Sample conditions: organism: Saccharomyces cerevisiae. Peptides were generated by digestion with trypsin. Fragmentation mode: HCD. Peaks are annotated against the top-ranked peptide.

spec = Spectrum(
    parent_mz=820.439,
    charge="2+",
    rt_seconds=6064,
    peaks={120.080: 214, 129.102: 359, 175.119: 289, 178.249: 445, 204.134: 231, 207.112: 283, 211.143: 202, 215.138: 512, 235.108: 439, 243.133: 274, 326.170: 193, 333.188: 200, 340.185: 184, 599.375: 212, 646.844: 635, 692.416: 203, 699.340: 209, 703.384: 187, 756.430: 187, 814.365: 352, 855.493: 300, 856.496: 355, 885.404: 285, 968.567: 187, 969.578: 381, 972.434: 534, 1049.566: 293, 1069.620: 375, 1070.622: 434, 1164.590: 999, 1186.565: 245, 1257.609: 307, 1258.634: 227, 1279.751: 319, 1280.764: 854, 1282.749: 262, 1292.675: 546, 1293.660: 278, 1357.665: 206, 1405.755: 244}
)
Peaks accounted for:
175.12	y1
333.19	y3
692.42	y6
1049.57	y9
1164.59	y10
1292.68	y11
646.84	y11^2
1405.76	y12
703.38	y12^2
235.11	b2
207.11	a2
120.08	imm F
Peptide call: SFIKDDLEFVISAR - 0.99
Mods: none | Formula: C75H118N18O23 | Explained intensity: 34% | Cleavages seen: 7 of 13 | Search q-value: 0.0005 | Measured neutral mass: 1638.863 Da | Stretches of unproven order: S1-F2, D6-E8, F9-I11, S12-A13